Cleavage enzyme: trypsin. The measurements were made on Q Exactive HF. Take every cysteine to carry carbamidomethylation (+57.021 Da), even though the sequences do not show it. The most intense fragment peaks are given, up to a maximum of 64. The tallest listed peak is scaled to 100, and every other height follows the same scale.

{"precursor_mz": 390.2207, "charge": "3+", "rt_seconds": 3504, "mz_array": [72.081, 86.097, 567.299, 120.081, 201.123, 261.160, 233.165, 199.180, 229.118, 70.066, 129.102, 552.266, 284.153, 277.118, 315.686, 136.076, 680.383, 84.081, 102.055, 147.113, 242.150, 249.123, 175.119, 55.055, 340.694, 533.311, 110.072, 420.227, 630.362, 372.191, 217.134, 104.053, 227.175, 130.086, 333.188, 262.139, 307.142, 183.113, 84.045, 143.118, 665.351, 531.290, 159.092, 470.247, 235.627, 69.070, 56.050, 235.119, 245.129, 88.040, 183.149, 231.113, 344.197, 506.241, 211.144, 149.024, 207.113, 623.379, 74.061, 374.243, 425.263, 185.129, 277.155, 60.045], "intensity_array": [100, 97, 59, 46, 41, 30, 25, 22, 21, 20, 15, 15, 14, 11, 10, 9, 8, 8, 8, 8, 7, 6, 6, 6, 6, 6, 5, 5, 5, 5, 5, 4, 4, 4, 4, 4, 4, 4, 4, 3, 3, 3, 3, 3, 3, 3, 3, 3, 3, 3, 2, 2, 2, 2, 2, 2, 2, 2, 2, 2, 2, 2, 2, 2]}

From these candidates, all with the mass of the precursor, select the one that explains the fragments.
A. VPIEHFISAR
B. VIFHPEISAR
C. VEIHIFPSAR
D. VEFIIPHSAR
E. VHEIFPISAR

D = VEFIIPHSAR.

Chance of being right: 99%
Fragment annotation: 60.05 Imm-S, 70.07 Imm-P, 72.08 Imm-V, 84.05 Imm-E-H2O, 86.10 Imm-L/I, 102.06 Imm-E, 110.07 Imm-H, 120.08 Imm-F, 175.12 y1, 183.15 internal IP-CO, 199.18 internal II-CO, 201.12 a2, 211.14 internal IP, 227.18 internal II, 229.12 b2, 233.17 internal FI-CO, 235.12 internal PH, 235.63 y4++, 249.12 internal EF-CO, 261.16 internal FI, 277.12 internal EF, 284.15 y5++, 333.19 y3, 340.69 y6++, 374.24 internal FII, 470.25 y4, 567.30 y5, 680.38 y6